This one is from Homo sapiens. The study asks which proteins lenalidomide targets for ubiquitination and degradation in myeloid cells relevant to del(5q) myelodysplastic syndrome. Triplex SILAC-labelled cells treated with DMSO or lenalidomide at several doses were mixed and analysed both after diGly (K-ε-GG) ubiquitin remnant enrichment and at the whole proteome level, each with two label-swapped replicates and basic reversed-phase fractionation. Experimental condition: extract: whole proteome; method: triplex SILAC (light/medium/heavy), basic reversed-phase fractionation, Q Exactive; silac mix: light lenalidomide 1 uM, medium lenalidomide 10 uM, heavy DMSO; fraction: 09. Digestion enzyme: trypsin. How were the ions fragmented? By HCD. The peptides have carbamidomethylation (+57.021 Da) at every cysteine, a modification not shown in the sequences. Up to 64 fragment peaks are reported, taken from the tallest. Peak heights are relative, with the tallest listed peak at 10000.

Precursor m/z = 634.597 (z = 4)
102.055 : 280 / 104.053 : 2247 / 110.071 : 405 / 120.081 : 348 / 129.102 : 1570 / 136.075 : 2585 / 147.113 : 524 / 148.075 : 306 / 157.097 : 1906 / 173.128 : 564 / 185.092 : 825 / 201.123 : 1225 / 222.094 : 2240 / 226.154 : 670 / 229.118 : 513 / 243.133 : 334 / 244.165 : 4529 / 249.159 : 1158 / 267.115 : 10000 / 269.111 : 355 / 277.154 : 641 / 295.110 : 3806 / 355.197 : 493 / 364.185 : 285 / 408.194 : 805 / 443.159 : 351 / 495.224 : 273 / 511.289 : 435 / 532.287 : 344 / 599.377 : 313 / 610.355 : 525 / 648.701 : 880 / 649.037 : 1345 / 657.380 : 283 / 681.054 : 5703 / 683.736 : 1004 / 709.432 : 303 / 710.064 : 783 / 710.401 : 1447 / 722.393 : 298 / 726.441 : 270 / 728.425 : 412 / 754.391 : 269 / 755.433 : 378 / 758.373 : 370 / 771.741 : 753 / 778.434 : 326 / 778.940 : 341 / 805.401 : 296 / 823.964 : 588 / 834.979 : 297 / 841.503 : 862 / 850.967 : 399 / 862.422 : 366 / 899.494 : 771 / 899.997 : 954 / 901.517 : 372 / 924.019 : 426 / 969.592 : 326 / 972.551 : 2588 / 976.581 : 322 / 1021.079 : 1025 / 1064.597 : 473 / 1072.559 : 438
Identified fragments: 102.06 E immonium, 104.05 M immonium, 110.07 H immonium, 129.10 y1-H2O, 136.08 Y immonium, 147.11 y1, 157.10 internal-SP-CO, 173.13 internal-LS-CO, 185.09 internal-SP, 201.12 internal-LS, 226.15 y2-H2O, 243.13 internal-LE, 244.17 y2, 249.16 internal-YL-CO, 267.12 a2, 277.15 internal-YL, 295.11 b2, 355.20 y3-H2O, 364.19 internal-YLS, 408.19 b3, 495.22 b4, 532.29 internal-PPSIH, 599.38 y5, 648.70 y17³⁺, 649.04 y17³⁺ iso1, 681.05 y18³⁺, 710.06 y19³⁺, 710.40 y6-H2O, 728.43 y6, 755.43 y13²⁺, 823.96 y14²⁺, 841.50 y7, 924.02 y16²⁺, 969.59 y8, 972.55 y17²⁺, 1021.08 y18²⁺, 1064.60 y19²⁺
Suggested sequence: MYLSPPSIHCLGPIKLELLEPK
Probability: 0.99
Modified residues: only the fixed ones | Protein match: Vam6/Vps39-like protein (VPS39, Q96JC1) | Position in protein: 744-765 | Neutral mass: 2534.359 Da | Order not fixed by the main ion series: M1-Y2, S7-I8, C10-I14, L18-E20